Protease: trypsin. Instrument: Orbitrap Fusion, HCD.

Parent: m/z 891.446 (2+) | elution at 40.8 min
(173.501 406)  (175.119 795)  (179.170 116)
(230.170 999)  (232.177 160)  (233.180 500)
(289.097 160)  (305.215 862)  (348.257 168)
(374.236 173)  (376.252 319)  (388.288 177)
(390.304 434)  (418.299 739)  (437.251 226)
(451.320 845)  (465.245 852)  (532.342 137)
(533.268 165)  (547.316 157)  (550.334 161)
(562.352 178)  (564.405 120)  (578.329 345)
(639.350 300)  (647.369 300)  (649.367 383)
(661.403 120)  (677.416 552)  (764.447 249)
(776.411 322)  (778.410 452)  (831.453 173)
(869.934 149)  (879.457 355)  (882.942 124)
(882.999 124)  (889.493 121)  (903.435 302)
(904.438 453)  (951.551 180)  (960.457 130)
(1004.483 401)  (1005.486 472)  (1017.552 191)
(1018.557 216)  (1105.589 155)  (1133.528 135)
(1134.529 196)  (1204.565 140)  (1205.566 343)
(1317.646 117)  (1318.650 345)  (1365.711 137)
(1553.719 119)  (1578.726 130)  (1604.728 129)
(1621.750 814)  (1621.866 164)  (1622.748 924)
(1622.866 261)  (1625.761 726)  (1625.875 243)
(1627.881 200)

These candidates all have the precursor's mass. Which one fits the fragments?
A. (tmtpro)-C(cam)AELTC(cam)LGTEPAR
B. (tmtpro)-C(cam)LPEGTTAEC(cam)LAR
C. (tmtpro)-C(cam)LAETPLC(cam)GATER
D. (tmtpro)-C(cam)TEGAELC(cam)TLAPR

C fits best. Match counts for b and y ions: 7 for A, 5 for B, 12 for C and 3 for D.

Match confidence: confident
Explained peaks: 175.119 -> y1 | 533.268 -> y5 | 903.435 -> y8 | 1004.483 -> y9 | 1133.528 -> y10 | 1204.565 -> y11 | 1317.646 -> y12 | 465.245 -> b1 | 578.329 -> b2 | 649.367 -> b3 | 778.410 -> b4 | 879.457 -> b5 | 437.251 -> a1 | 550.334 -> a2 | 289.097 -> C(cam)GA internal | 305.215 -> whole tag | 1005.486 -> y9 isotope